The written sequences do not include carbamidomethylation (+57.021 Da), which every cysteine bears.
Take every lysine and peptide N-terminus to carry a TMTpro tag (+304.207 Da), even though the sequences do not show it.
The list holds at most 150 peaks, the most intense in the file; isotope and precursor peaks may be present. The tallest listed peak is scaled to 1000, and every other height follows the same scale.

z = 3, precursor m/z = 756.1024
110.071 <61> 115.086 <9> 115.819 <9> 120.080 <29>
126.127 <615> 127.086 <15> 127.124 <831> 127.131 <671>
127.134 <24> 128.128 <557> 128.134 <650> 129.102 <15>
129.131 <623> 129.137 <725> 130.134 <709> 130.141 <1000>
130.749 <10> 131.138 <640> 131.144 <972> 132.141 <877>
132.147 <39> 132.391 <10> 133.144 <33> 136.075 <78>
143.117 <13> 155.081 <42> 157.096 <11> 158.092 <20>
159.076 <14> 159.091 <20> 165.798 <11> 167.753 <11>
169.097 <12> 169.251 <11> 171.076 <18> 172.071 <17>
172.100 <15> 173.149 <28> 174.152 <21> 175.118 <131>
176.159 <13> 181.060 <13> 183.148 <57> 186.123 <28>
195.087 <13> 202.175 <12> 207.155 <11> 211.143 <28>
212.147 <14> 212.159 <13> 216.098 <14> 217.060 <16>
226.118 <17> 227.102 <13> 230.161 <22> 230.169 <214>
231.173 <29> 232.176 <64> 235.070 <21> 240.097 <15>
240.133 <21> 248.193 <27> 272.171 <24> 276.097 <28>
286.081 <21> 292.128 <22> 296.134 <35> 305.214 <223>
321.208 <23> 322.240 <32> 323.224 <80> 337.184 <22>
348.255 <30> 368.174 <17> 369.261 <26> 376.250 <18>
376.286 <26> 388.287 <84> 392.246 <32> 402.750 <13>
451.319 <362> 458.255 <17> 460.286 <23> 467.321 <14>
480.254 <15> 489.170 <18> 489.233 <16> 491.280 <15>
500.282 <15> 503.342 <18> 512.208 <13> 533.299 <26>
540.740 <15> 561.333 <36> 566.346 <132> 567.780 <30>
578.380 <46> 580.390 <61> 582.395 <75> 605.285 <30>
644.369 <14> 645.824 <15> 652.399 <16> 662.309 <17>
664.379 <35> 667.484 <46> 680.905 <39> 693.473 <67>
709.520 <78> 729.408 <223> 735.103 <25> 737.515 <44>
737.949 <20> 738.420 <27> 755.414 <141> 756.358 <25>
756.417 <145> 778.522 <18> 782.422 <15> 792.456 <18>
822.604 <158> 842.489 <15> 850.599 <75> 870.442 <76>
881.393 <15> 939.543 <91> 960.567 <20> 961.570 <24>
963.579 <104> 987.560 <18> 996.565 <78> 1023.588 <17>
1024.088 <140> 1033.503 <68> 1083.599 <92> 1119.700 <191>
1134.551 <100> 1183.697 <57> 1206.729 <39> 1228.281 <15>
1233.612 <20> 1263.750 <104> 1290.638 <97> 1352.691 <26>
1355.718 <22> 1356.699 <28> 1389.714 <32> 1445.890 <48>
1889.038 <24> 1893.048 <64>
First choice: KIM[+15.9949]ADSGPIYDK
Confidence in the match: confident
Runners-up: nothing close
Modified residues: oxidation on M3
Formula: C83[13C]21H171N17[15N]6O29S
Calculated monoisotopic mass: 2265.2860 Da
Mass error: -0.3 ppm
Explained intensity: 75%
Bond coverage: 9 of 11
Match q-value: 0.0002
Precursor neutral mass: 2265.285 Da
Residues whose order the peaks leave open: M3-D5
Peak labels:
| m/z | ion |
|---|---|
| 130.14 | tag reporter |
| 131.14 | tag reporter |
| 132.14 | tag reporter |
| 127.12 | tag reporter |
| 129.14 | tag reporter |
| 130.13 | tag reporter |
| 127.13 | tag reporter |
| 128.13 | tag reporter |
| 131.14 | tag reporter |
| 129.13 | tag reporter |
| 126.13 | tag reporter |
| 128.13 | tag reporter |
| 451.32 | y1 |
| 729.41 | y3 |
| 305.21 | whole tag |
| 1119.70 | b5-CH4SO |
| 822.60 | a2 |
| 566.35 | y2 |
| 1263.75 | b7-CH4SO |
| 1083.60 | y7 |
| 939.54 | y5 |
| 996.57 | y6 |
| 709.52 | a1 |
| 136.08 | immonium Y |
| 850.60 | b2 |
| 1183.70 | b5 |
| 737.52 | b1 |
| 1206.73 | b6-CH4SO |
| 132.15 | tag reporter |
| 664.38 | b7 2+ |
| 133.14 | tag reporter |
| 533.30 | y7-H2O 2+ |
| 1352.69 | y10-CH4SO |
| 369.26 | b1 2+ |
| 127.13 | tag reporter |
| 489.23 | internal PIYD |
| 842.49 | y4 |

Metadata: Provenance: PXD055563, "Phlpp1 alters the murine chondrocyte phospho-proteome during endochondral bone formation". Species sampled: Mus musculus. Conditions of this sample: material: chondrocytes; extract: total protein (unenriched); fraction: 11. The peptides come from proteins digested with trypsin. The mass spectrometer was Orbitrap Fusion Lumos.